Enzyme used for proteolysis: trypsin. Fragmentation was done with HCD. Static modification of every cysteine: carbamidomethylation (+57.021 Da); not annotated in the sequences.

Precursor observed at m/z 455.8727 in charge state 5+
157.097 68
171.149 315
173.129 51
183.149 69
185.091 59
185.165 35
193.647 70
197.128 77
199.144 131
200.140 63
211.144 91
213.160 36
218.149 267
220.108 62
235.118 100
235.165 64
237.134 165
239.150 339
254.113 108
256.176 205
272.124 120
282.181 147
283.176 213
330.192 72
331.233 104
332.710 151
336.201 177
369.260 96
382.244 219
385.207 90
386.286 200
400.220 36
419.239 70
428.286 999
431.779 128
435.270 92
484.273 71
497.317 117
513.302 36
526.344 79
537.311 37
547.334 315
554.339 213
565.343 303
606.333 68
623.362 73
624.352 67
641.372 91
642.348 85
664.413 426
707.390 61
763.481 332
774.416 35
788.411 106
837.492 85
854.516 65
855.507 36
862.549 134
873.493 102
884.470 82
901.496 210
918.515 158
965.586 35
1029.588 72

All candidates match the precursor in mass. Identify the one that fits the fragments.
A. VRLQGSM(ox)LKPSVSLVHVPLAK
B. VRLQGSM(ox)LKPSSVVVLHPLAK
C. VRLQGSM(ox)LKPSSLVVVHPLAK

C
Totals of matched b and y ions: 15 for A, 13 for B and 20 for C.

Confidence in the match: firm, 99%
Fragment matches:
ion	m/z
int PS-CO	157.097
int VV-CO	171.149
int PL-CO	183.149
int PS	185.091
int LV-CO	185.165
int VV	199.144
y2-H2O	200.140
int PL	211.144
int LV	213.160
y2	218.149
int HP	235.118
int VH	237.134
b2-NH3	239.150
int PSS-H2O	254.113
b2	256.176
int PSS	272.124
int PLA	282.181
y5++	283.176
y3	331.233
y6++	332.710
int VVH	336.201
b3	369.260
y7++	382.244
int PSSL	385.207
int KPSS	400.220
int HPLA	419.239
y4	428.286
y8++	431.779
int VVVH	435.270
int PSSLV	484.273
b4	497.317
a5	526.344
b5-NH3	537.311
b5	554.339
y5	565.343
b6-H2O	623.362
b6	641.372
y6	664.413
b13++	707.390
y7	763.481
b7	788.411
b8-CH4SO	837.492
y8	862.549
a8	873.493
b8-NH3	884.470
b8	901.496
b9-CH4SO	965.586
b9	1029.588